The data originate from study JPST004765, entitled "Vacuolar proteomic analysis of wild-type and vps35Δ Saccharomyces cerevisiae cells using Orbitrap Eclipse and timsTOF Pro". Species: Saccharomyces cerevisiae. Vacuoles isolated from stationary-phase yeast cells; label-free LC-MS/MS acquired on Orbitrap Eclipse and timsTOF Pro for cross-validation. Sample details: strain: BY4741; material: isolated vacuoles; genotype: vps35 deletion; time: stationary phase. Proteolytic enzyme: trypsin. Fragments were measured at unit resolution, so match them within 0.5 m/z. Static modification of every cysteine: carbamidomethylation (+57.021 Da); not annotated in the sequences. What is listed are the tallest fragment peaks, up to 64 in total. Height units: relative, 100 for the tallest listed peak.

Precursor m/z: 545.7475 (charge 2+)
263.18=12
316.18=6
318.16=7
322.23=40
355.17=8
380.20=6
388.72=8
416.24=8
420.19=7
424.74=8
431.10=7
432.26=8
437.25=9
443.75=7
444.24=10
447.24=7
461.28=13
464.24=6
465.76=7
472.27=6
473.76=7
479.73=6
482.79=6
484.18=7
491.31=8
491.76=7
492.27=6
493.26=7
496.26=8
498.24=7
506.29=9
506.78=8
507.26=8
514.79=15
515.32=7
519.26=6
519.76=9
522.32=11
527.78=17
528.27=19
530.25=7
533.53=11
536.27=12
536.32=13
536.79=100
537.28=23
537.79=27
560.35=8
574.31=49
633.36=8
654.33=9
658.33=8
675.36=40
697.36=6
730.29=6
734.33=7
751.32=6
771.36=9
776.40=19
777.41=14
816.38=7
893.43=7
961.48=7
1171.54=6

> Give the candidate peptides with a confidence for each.
1) EGQTTHDFR, 0.99

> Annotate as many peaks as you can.
322.23 y2, 388.72 y6^2+, 416.24 b4, 420.19 y3-NH3, 437.25 y3, 536.79 precursor-H2O^2+, 574.31 y4, 654.33 b6, 658.33 y5-NH3, 675.36 y5, 751.32 b7-H2O, 776.40 y6, 961.48 y8